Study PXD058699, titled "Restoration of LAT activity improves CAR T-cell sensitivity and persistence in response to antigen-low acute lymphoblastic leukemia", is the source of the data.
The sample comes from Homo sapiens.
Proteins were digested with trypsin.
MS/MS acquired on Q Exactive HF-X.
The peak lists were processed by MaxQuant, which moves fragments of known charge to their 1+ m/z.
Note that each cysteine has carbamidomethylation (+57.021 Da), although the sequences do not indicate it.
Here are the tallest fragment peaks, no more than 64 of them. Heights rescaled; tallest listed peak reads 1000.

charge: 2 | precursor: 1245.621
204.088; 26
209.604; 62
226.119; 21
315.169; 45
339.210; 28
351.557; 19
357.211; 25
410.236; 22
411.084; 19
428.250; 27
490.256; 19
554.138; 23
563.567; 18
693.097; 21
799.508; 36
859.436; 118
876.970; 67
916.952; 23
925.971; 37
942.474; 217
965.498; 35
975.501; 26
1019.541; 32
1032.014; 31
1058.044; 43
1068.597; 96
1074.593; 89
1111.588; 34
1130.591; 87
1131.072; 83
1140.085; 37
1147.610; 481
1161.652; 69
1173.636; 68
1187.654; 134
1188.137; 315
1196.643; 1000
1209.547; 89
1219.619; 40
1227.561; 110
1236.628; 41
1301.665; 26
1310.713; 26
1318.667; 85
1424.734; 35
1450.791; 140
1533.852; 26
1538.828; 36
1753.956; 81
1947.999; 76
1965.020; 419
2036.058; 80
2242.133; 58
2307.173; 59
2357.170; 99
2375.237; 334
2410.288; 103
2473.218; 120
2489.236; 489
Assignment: IGSVAPDTINNHVK[Label:2H(4)]T[Phospho]CR[Label:13C(6)]EEQK[Label:2H(4)] [99%]
Elemental formula: C93[13C]6H159[2H]8N32O38PS
Calculated mass: 2489.2281 Da
Bond coverage: 7 of 20
From protein: Nuclear receptor-binding protein (NRBP1, Q9UHY1)
Taxon: Homo sapiens
Neutral mass: 2489.227 Da
Residues the ladder does not order: I1-V4, P6-D7, T8-H12, C16-K21
Fragment ions:
859.436,y6
925.971,y14++
1032.014,y16++
357.211,b4
428.250,b5
1219.619,b12
1318.667,b13
1450.791,b14
942.474,y7-H3PO4
1074.593,y8-H3PO4
1173.636,y9-H3PO4
1310.713,y10-H3PO4
1424.734,y11-H3PO4
1538.828,y12-H3PO4
876.970,y14-H3PO4++
916.952,y14-H2O++
1965.020,y16-H3PO4
2036.058,y17-H3PO4
1111.588,y19-H3PO4++
1140.085,y20-H3PO4++
410.236,b5-H2O
1301.665,b13-NH3
1533.852,b15-H3PO4
2242.133,b20-H3PO4
1196.643,p-H3PO4++
1236.628,p-H2O++
315.169,int. GSVA